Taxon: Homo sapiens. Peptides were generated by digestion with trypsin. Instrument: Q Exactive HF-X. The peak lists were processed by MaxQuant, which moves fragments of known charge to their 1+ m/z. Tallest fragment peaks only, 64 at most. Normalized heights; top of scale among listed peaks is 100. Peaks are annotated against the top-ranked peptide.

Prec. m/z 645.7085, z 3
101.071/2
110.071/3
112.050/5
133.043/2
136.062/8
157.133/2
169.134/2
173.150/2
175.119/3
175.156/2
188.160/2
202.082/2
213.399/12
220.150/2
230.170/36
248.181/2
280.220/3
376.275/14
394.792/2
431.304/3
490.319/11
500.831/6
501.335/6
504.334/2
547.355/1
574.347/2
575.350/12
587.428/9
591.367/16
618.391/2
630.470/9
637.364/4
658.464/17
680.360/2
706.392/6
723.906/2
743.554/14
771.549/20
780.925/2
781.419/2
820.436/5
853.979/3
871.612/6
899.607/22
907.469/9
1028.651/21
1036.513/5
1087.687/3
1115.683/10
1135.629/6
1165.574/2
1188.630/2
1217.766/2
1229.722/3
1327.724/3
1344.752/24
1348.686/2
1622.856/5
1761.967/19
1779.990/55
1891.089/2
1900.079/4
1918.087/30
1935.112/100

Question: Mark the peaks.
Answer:
m/z 376.28: y1+ +K(+229.16)
m/z 490.32: y2+ +N
m/z 591.37: y3+ +T
m/z 706.39: y4+ +D
m/z 820.44: y5+ +N
m/z 907.47: y6+ +S
m/z 1036.51: y7+ +E
m/z 1348.69: y10+ +AIQ
m/z 587.43: b1+ +(+229.16)-K(+229.16)
m/z 658.46: b2+ +A
m/z 771.55: b3+ +I
m/z 899.61: b4+ +Q
m/z 1028.65: b5+ +E
m/z 1115.68: b6+ +S
m/z 1229.72: b7+ +N
m/z 1344.75: b8+ +D
m/z 1327.72: b8-NH3+
m/z 630.47: a2+
m/z 743.55: a3+
m/z 871.61: a4+
m/z 1087.69: a6+
m/z 1935.11: precursor+
m/z 101.07: imm. Q
m/z 230.17: cleaved tag

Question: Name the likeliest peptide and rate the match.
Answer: (+229.16)-K(+229.16)AIQESNDTNK(+229.16)
Probability: 99%
Other candidates: -

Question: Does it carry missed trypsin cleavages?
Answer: missed=1; after K1.

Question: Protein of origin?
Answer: UPF0729 protein C18orf32 (C18orf32, Q8TCD1), residues 39 to 49.

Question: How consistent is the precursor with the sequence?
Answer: Expected m/z 645.7087; deviation -0.2 ppm.

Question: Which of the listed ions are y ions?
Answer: y1, y2, y3, y4, y5, y6, y7 and y10.